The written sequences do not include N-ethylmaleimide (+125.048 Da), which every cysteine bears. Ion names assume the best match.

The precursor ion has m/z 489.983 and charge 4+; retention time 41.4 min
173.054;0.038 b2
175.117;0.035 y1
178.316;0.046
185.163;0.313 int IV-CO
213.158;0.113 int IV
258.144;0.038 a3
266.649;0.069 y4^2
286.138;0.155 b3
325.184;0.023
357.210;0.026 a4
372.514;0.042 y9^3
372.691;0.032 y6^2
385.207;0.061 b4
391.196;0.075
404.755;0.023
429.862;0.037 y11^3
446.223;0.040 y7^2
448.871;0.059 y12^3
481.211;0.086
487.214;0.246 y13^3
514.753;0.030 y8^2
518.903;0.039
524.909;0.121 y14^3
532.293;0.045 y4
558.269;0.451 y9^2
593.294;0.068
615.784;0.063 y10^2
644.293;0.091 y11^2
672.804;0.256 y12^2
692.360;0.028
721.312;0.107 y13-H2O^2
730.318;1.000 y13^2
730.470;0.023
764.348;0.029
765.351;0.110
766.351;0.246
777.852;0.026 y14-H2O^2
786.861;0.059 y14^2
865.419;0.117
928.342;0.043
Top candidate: GDIVIDGGN(deam)SHFPDSNRR
Probability: 0.99
Formula: C81H125N27O30; Calculated mass: 1955.9086 Da; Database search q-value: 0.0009; Observed mass: 1955.903 Da; Residues the ladder does not order: G1-D2, P13-D14, S15-R17

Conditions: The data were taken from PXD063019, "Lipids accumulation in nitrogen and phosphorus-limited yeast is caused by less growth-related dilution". Species in the dataset: Yarrowia lipolytica and Rhodotorula toruloides. Sample details: strain: IFO0880; material: cells; method: label-free data-dependent acquisition, Orbitrap Fusion Lumos. Peptides were produced with trypsin as the protease. The experiment used HCD for fragmentation.